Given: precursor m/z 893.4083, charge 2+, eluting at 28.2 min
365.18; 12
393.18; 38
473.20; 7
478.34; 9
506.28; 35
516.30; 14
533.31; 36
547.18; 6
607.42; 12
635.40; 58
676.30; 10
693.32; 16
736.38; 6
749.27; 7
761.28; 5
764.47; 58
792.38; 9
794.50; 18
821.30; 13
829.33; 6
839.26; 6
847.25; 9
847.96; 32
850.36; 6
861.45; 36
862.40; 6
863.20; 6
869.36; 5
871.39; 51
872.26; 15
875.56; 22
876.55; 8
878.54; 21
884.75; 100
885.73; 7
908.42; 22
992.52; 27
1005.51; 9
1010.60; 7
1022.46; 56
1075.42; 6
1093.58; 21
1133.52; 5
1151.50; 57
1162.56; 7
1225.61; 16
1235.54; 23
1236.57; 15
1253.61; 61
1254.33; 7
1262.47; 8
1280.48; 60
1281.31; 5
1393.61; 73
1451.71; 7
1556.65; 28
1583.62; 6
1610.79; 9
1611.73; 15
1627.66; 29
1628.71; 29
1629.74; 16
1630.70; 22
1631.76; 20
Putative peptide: [+229.1629]-YLEENNTC[+57.0215]PTC[+57.0215]R
Est. probability: 99%
Modifications: a TMT 6/10/11-plex tag on the N-terminus, carbamidomethylation on C8 and carbamidomethylation on C11
Formula: C70[13C]4H117N20[15N]O26S2
Theoretical neutral mass: 1784.8025 Da
Mass error: -0.2 ppm
Backbone bonds with an ion: 10 of 11
What each peak is: 365.18 a1+; 393.18 b1+; 478.34 a2+; 506.28 b2+; 516.30 y4-NH3+; 533.31 y4+; 607.42 a3+; 635.40 b3+; 676.30 y5-NH3+; 693.32 y5+; 736.38 a4+; 764.47 b4+; 794.50 y6+; 850.36 a5+; 861.45 b5-NH3+; 862.40 b5-NH3+ isotope; 878.54 b5+; 884.75 parent-H2O++; 908.42 y7+; 992.52 b6+; 1005.51 y8-NH3+; 1022.46 y8+; 1075.42 b7-H2O+; 1093.58 b7+; 1133.52 y9-H2O+; 1151.50 y9+; 1225.61 a8+; 1235.54 b8-H2O+; 1253.61 b8+; 1262.47 y10-H2O+; 1280.48 y10+; 1281.31 y10+ isotope; 1393.61 y11+; 1451.71 b10+; 1611.73 b11+

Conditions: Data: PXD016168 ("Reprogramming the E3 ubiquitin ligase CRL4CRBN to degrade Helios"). The sample comes from Homo sapiens. Experimental condition: run type: fraction series; strain: Jurkat; material: cells; health: T-cell acute lymphoblastic leukemia cell line; time: 4 hours; tmt channels: vehicle (DMSO) x3, ALV1 1 µM, ALV2 1 µM; fraction: 10. The proteins were cleaved with trypsin. Setup: Orbitrap Fusion Lumos, CID. Fragment tolerance: 0.5 m/z.